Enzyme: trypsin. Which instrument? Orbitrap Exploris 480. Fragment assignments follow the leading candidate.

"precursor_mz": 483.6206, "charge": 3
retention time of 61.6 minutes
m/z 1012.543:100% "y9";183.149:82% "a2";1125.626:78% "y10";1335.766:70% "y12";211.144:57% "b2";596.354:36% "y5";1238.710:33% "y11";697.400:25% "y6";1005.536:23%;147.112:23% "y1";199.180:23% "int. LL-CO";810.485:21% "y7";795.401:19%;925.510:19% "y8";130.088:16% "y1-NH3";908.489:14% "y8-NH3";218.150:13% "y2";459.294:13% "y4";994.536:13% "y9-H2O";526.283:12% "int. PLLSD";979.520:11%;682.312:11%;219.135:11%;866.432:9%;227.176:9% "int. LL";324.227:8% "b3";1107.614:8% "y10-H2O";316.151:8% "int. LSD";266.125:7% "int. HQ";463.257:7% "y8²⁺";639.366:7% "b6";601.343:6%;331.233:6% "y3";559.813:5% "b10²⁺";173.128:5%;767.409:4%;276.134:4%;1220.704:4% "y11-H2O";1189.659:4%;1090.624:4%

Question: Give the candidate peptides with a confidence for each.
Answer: IPLLSDLTHQIAK - 0.99

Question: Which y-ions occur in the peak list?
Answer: y1, y2, y3, y4, y5, y6, y7, y8, y9, y10, y11 and y12.

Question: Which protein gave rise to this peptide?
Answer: thioredoxin-dependent peroxiredoxin (Prdx4, A0AAD8DHI8, Acipenser oxyrinchus), residues 167 to 179.

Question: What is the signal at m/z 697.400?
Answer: The peak at m/z 697.400 is assigned to y6, which represents the last 6 residues (THQIAK), charge 1+.